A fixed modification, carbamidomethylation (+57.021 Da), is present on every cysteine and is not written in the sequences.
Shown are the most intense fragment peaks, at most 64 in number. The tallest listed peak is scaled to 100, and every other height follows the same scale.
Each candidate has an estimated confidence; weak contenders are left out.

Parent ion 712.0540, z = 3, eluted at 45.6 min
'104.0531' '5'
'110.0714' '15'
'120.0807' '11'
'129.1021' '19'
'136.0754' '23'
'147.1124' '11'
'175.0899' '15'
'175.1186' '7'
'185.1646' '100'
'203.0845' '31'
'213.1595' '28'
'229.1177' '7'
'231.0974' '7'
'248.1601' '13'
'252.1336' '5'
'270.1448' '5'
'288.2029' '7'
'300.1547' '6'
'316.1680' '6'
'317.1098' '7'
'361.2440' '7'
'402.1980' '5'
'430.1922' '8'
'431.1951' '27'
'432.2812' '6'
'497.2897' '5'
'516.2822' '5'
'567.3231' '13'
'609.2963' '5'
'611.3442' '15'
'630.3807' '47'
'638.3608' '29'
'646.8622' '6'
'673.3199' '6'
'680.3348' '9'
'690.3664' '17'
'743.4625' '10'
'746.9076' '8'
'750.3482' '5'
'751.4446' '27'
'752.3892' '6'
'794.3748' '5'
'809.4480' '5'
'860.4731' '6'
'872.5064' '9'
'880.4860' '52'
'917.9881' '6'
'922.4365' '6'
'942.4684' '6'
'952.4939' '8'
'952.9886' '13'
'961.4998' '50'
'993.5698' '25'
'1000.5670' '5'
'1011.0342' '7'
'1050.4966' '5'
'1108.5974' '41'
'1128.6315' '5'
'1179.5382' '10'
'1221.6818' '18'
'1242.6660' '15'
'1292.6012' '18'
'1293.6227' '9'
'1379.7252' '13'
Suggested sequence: LVSN(deam)NILHNQQELPTALTK, probable / LVSNN(deam)ILHNQQELPTALTK, unlikely
The fragments leave the site open.
Mods: deamidation on N4
Elemental formula: C93H156N26O31
Calculated monoisotopic mass: 2133.1430 Da
Error: -1.3 ppm
Explained intensity: 48%
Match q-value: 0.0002
Source protein: Reticulon-4 (RTN4, Q9NQC3)
Location: 334-352
Precursor neutral mass: 2133.140 Da
Residues whose order the peaks leave open: N5-I6, P14-T15
Interpreted peaks, taking the likeliest candidate: 147.1124 y1, 248.1601 y2, 361.2440 y3, 432.2812 y4, 630.3807 y6, 743.4625 y7, 872.5064 y8, 1000.5670 y9, 1128.6315 y10, 1242.6660 y11, 1379.7252 y12, 690.3664 y12²⁺, 746.9076 y13²⁺, 860.4731 y15²⁺, 917.9881 y16²⁺, 961.4998 y17²⁺, 1011.0342 y18²⁺, 213.1595 b2, 129.1021 y1-H2O, 952.4939 y17-H2O²⁺, 952.9886 y17-NH3²⁺, 185.1646 a2, 252.1336 internal PTA-H2O, 270.1448 internal PTA, 317.1098 internal SN(deam)N, 430.1922 internal SN(deam)NI, 110.0714 Imm-H

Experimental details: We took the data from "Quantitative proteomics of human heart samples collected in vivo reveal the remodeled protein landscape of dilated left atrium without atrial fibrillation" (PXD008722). The sample was sourced from Homo sapiens. The sample: material: right atrium biopsy; clinical group: mitral valve regurgitation; fraction: 11. Peptides were generated by digestion with trypsin. Recorded with HCD fragmentation (instrument: Q Exactive).